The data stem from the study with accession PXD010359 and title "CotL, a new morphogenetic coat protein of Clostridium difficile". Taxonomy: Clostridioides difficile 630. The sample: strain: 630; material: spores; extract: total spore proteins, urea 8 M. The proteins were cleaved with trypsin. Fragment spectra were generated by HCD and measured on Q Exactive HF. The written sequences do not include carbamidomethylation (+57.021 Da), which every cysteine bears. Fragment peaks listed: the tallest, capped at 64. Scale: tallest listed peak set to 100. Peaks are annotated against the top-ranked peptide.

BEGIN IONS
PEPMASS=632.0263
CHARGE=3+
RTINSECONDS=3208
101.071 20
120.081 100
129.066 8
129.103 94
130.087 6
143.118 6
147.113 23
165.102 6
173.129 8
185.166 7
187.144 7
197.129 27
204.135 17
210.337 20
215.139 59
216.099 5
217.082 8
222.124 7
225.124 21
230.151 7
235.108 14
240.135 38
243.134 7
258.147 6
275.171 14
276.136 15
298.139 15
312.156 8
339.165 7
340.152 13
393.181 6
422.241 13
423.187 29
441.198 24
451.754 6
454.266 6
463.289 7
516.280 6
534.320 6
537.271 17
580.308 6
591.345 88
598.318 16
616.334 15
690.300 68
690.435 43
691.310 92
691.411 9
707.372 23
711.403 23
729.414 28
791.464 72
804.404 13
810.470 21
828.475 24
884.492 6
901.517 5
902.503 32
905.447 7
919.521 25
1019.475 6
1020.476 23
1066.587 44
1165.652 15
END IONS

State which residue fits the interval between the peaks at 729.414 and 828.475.
With a residue mass of 99.068, valine (V) matches the gap of 99.061.

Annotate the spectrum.
147.113 -> y1; 463.289 -> y4; 534.320 -> y5; 591.345 -> y6; 791.464 -> y8; 919.521 -> y9; 1066.587 -> y10; 1165.652 -> y11; 258.147 -> b2; 616.334 -> b6; 729.414 -> b7; 828.475 -> b8; 129.103 -> y1-H2O; 130.087 -> y1-NH3; 901.517 -> y9-H2O; 902.503 -> y9-NH3; 451.754 -> y9-NH3++; 240.135 -> b2-H2O; 298.139 -> b3-NH3; 598.318 -> b6-H2O; 711.403 -> b7-H2O; 810.470 -> b8-H2O; 230.151 -> a2; 129.066 -> int(GA); 187.144 -> int(TI-CO); 197.129 -> int(TI-H2O); 215.139 -> int(TI); 216.099 -> int(GAS); 276.136 -> int(FQ); 101.071 -> immonium Q; 120.081 -> immonium F

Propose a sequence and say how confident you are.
{"EKGTVTIVFQTVGASTKK": 0.99}

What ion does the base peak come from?
The signal at m/z 120.081 is annotated immonium F: the immonium ion of phenylalanine.